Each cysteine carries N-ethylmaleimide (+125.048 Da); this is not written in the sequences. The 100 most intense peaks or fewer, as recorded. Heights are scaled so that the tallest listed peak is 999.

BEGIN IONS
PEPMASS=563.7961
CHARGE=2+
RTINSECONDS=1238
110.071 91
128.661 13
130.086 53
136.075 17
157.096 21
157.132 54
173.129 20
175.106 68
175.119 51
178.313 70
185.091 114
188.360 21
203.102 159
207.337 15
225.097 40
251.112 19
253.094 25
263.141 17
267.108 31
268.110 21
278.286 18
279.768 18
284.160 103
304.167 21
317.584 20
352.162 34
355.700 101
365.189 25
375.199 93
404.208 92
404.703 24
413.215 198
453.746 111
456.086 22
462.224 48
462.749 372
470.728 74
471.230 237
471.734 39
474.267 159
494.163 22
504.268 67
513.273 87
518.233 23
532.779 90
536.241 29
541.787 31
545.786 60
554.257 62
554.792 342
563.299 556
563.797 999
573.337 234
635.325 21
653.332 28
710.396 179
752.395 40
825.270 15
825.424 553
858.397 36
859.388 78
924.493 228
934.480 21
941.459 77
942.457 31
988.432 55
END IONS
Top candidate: TTVN(+0.98)HVVAER - secure
Modifications: deamidation on N4
Intensity explained: 70%
Bond coverage: 8 of 9
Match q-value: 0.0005
Source protein: Eukaryotic translation initiation factor 3 subunit G (TIF35, A0A061ADG0)
Annotated peaks: immonium H 110.071, a2 175.106, y1 175.119, b2-H2O 185.091, b2 203.102, N(+0.98)H-CO internal 225.097, N(+0.98)H internal 253.094, b3-H2O 284.160, VN(+0.98)H internal 352.162, y6++ 355.700, y3 375.199, y7-H2O++ 404.208, y7-NH3++ 404.703, y7++ 413.215, y8-H2O++ 453.746, y8++ 462.749, y4 474.267, y9-H2O++ 504.268, y9++ 513.273, b5-H2O 536.241, b5 554.257, prec-H2O++ 554.792, prec++ 563.797, y5 573.337, b6 653.332, y6 710.396, b7 752.395, y7 825.424, y8 924.493

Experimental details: The study's record names Yarrowia lipolytica and Rhodotorula toruloides. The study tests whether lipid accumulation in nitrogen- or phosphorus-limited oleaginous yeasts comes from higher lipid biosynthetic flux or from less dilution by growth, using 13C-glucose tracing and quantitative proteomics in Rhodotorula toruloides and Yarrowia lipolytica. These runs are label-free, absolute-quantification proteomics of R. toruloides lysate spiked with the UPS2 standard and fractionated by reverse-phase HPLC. The sample was digested using trypsin. MS/MS fragmentation: HCD.